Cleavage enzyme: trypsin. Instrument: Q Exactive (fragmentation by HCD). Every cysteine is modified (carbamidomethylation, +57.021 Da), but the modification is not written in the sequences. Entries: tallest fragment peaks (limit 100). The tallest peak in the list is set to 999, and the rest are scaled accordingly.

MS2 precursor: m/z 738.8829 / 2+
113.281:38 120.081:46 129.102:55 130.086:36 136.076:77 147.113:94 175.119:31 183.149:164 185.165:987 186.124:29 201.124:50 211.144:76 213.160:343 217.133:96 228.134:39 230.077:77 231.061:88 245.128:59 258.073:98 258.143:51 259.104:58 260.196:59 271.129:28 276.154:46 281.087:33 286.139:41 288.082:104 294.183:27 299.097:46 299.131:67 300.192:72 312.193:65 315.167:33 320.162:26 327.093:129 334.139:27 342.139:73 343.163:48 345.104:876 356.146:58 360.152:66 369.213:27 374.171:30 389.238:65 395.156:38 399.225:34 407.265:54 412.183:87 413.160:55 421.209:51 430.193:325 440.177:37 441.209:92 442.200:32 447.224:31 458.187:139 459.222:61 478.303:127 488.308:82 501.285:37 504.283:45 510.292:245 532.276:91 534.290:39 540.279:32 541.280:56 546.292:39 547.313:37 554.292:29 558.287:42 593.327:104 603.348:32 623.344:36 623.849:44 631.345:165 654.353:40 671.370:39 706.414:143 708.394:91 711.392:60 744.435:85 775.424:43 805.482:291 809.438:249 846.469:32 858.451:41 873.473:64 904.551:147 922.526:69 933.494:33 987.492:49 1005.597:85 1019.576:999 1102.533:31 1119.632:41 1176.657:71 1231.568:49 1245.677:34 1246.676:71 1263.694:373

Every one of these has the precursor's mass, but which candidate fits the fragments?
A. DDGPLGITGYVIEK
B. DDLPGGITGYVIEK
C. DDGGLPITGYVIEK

C; DDGGLPITGYVIEK. Matched ions (b and y): 10 for A, 9 for B and 14 for C.

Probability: 0.99
Fragment annotation: 1019.58: y9, 345.10: b4, 430.19: a5, 809.44: y7, 510.29: y9^2, 631.35: int PITGYV, 458.19: b5, 327.09: b4-H2O, 288.08: b3, 147.11: y1, 532.28: int PITGY, 708.39: y6, 231.06: b2, 488.31: y4, 136.08: imm(Y), 230.08: int DGG, 922.53: y8, 389.24: y3, 312.19: int PIT, 129.10: y1-H2O, 258.14: y2-H2O, 421.21: int TGYV, 343.16: int DGGL, 276.15: y2, 623.85: y12^2, 228.13: int GGL, 501.29: y9-H2O^2, 440.18: b5-H2O, 130.09: y1-NH3, 369.21: int PITG, 294.18: int PIT-H2O, 320.16: int GYV
Looks chimeric with: VISGNTVVIDAFIK/2 at m/z 738.43, with 213.16: b2, 260.20: y2, 300.19: b3, 407.27: y3, 478.30: y4, 593.33: y5, 671.37: b7, 706.41: y6, 805.48: y7, 904.55: y8, 1005.60: y9, 1176.66: y11, 1263.69: y12